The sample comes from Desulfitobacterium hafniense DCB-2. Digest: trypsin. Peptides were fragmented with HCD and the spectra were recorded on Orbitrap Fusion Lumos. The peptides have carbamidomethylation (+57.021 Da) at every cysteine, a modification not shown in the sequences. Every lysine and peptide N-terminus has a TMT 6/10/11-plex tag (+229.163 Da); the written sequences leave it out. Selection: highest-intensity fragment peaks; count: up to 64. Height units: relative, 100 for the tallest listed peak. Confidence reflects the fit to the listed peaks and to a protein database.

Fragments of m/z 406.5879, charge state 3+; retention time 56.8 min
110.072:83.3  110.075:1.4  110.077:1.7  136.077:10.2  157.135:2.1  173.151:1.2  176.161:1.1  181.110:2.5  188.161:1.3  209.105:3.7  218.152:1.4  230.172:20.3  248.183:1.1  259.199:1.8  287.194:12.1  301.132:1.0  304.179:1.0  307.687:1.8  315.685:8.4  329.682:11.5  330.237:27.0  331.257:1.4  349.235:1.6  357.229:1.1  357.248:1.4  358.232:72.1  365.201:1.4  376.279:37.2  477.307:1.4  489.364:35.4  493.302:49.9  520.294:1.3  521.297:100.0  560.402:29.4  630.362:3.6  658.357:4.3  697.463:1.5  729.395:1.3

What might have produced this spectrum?
  GAYHALK, probability 0.99

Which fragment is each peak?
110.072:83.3[imm H]  110.075:1.4[unknown]  110.077:1.7[unknown]  136.077:10.2[imm Y]  157.135:2.1[unknown]  173.151:1.2[unknown]  176.161:1.1[unknown]  181.110:2.5[internal-HA-CO]  188.161:1.3[unknown]  209.105:3.7[internal-HA]  218.152:1.4[unknown]  230.172:20.3[whole tag]  248.183:1.1[unknown]  259.199:1.8[a1]  287.194:12.1[b1]  301.132:1.0[internal-YH]  304.179:1.0[unknown]  307.687:1.8[unknown]  315.685:8.4[unknown]  329.682:11.5[b4²⁺]  330.237:27.0[a2]  331.257:1.4[unknown]  349.235:1.6[y4²⁺]  357.229:1.1[unknown]  357.248:1.4[unknown]  358.232:72.1[b2]  365.201:1.4[b5²⁺]  376.279:37.2[y1]  477.307:1.4[unknown]  489.364:35.4[y2]  493.302:49.9[a3]  520.294:1.3[unknown]  521.297:100.0[b3]  560.402:29.4[y3]  630.362:3.6[a4]  658.357:4.3[b4]  697.463:1.5[y4]  729.395:1.3[b5]